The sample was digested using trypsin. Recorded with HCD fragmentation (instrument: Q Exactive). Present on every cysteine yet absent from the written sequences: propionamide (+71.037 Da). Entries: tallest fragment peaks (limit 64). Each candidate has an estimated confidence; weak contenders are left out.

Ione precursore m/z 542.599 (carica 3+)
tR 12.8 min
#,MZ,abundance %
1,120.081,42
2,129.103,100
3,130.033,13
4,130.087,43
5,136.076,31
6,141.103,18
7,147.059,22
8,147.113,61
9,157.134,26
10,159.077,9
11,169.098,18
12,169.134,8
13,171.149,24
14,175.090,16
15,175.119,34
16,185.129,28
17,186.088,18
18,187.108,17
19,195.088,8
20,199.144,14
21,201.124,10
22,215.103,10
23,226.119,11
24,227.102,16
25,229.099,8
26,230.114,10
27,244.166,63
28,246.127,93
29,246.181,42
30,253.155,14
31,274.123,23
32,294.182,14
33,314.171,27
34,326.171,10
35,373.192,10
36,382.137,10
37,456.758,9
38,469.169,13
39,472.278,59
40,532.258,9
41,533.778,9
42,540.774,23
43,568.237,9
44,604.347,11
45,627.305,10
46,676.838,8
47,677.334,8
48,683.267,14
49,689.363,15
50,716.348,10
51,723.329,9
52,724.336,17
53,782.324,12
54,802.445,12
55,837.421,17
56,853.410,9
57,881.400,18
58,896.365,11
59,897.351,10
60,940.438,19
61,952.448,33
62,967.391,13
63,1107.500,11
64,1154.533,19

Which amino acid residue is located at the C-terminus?
Lysine, K.

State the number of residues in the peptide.
The peptide is 14 residues long.

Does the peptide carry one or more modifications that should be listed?
No modification to report.

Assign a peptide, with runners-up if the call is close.
#1 CVVVDVSHEDPEVK (99%)

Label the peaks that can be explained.
147.113	y1
246.181	y2
472.278	y4
716.348	y6
853.410	y7
940.438	y8
627.305	y11^2
676.838	y12^2
274.123	b2
373.192	b3
129.103	y1-H2O
130.087	y1-NH3
147.059	a1
246.127	a2
314.171	internal VVD
326.171	internal PEV
382.137	internal HED
469.169	internal SHED
677.334	y12^2 13C

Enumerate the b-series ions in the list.
b2 and b3.

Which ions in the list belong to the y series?
y1, y2, y4, y6, y7, y8, y11 and y12.

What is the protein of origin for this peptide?
Immunoglobulin gamma-1 heavy chain (P0DOX5), residues 263 to 276 (shared; other genes: 1).

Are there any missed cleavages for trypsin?
No missed sites.